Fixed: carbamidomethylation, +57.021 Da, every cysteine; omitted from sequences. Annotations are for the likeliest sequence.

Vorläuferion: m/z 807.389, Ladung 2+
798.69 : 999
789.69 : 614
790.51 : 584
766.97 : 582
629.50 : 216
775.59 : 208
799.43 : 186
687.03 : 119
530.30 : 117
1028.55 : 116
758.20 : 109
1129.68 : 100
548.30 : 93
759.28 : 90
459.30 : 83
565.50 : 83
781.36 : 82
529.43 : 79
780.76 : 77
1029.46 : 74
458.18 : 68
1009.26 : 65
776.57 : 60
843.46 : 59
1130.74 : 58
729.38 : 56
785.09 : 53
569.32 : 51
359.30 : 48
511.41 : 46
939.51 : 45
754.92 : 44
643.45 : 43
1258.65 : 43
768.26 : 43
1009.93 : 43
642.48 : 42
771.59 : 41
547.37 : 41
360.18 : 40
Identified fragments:
511.41,y4+
565.50,y10++
569.32,b6-NH3+
629.50,y12++
643.45,b7+
687.03,y13++
729.38,y6+
771.59,b8+
798.69,prec-H2O++
843.46,y7+
939.51,b10-NH3+
1028.55,y9+
1029.46,y9+ isotope
1129.68,y10+
1130.74,y10+ isotope
Top hit: QIDGATGQNAM[+15.9949]NHIK (99%)
Formula: C65H108N22O24S | Calculated mass: 1612.7628 Da | Share of listed intensity explained: 38% | Bond coverage: 8 of 14 | Neutral mass: 1612.763 Da

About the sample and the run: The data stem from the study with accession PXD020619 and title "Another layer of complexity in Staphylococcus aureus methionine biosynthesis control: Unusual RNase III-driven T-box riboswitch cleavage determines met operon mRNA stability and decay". The sample derives from Staphylococcus aureus subsp. aureus str. Newman. Enzymatic digestion was performed using trypsin. Dissociation method: CID. The fragment scans are low resolution (about ±0.5 m/z).